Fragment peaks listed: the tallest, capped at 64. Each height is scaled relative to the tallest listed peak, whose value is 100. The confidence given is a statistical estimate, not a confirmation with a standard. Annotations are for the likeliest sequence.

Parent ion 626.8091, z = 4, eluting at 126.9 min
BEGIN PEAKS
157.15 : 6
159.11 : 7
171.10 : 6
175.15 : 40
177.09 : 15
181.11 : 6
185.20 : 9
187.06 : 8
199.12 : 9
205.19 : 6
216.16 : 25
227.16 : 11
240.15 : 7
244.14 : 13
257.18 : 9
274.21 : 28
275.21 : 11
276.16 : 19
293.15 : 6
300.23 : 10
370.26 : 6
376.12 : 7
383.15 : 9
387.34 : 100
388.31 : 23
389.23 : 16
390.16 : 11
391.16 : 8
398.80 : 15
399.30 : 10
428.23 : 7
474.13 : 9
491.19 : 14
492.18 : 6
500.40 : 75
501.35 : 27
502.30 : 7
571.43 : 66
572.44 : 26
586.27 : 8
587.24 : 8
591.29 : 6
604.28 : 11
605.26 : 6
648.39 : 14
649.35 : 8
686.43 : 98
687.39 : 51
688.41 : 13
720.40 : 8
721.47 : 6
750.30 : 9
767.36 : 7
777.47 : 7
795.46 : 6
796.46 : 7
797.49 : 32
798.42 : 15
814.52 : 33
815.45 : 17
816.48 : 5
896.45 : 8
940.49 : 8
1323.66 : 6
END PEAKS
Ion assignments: 157.15 y1-H2O; 175.15 y1; 199.12 b2-NH3; 216.16 b2; 257.18 y2-NH3; 274.21 y2; 370.26 y3-NH3; 376.12 b3; 387.34 y3; 388.31 y3+i; 474.13 b4-NH3; 491.19 b4; 492.18 b4+i; 500.40 y4; 501.35 y4+i; 571.43 y5; 572.44 y5+i; 586.27 b5-H2O; 591.29 y10(2+); 604.28 b5; 686.43 y6; 687.39 y6+i; 750.30 b6-NH3; 767.36 b6; 797.49 y7-NH3; 798.42 y7-NH3+i; 814.52 y7; 815.45 y7+i; 896.45 b7; 1323.66 b11
Likeliest peptide: TNC[+57.0215]DLYEKLGEYGFQN[+0.9840]AILVR, probability 95%
PTMs: carbamidomethylation on C3 and deamidation on N16; Elemental formula: C111H170N28O36S; Calculated mass: 2503.2053 Da; Precursor mass error: +0.8 ppm; Intensity explained: 71%; Cleavages seen: 14 of 20; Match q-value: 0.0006; Protein match: Albumin (Alb, P07724); Organism: Mus musculus

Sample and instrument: Organism(s): Mus musculus. The proteins were cleaved with trypsin. MS2 resolution: low (0.5 m/z tolerance).